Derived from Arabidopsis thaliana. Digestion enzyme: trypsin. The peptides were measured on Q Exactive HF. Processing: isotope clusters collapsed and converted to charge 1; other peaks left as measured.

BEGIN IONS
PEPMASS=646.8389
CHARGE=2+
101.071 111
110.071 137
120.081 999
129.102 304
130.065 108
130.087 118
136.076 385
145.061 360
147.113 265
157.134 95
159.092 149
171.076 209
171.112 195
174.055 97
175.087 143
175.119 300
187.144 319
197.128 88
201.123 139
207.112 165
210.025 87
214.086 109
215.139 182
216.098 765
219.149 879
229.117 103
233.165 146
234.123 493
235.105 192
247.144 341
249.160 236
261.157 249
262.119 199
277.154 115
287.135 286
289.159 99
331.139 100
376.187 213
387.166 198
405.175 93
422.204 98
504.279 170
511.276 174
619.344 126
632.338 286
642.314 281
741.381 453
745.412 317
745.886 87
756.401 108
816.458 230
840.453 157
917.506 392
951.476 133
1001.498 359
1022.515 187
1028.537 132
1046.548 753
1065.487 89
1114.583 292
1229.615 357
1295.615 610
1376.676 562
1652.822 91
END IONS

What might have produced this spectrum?
  FVETALQSELR (confidence 90%)

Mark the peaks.
imm F (120.081) | a2+ (219.149) | y9+ (1046.548) | y8+ (917.506) | b2+ (247.144) | y1+ (175.119) | y5+ (632.338) | y7+ (816.458) | b3+ (376.187) | y4+ (504.279) | y9-H2O+ (1028.537) | imm Q (101.071)